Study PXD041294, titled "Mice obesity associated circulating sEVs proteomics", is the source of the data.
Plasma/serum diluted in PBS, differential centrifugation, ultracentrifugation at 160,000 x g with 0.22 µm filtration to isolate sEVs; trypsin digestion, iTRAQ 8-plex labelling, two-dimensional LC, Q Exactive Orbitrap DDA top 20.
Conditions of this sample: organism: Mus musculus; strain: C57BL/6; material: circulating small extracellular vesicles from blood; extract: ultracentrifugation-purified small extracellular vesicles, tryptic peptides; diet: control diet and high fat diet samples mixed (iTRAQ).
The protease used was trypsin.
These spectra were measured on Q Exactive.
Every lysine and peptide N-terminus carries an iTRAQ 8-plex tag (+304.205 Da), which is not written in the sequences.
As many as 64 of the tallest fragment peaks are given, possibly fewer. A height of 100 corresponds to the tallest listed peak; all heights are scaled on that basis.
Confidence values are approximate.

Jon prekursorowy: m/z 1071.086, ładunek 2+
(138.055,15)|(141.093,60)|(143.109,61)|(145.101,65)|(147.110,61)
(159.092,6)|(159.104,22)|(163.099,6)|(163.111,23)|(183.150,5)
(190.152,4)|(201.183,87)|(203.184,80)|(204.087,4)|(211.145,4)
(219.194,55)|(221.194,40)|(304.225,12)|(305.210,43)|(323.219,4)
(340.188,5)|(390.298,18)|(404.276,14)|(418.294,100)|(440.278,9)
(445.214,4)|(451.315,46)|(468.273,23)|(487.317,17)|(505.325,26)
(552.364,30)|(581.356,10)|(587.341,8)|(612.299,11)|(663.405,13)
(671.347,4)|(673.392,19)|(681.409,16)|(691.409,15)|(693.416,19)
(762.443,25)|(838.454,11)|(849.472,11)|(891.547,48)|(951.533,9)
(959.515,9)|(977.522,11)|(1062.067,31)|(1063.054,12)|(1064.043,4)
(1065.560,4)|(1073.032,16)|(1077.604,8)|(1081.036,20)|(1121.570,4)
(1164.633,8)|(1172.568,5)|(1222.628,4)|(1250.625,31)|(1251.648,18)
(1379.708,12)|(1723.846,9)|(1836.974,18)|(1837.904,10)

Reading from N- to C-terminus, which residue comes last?
K = lysine.

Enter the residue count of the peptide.
A total of 14 residues.

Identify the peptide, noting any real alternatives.
ISWASQSGEPLETK
Probability correct: 99%
Alternative assignments: nothing close

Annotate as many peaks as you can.
451.315 (y1) | 552.364 (y2) | 681.409 (y3) | 891.547 (y5) | 1077.604 (y7) | 1164.633 (y8) | 1379.708 (y10) | 1723.846 (y13) | 418.294 (b1) | 505.325 (b2) | 691.409 (b3) | 762.443 (b4) | 849.472 (b5) | 977.522 (b6) | 1121.570 (b8) | 1250.625 (b9) | 487.317 (b2-H2O) | 673.392 (b3-H2O) | 959.515 (b6-H2O) | 390.298 (a1) | 663.405 (a3) | 1222.628 (a9) | 1062.067 (parent-H2O(2+)) | 340.188 (int. EPL) | 159.092 (Imm-W) | 305.210 (cleaved tag)

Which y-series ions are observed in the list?
y1, y2, y3, y5, y7, y8, y10 and y13.

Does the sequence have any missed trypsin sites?
No missed sites.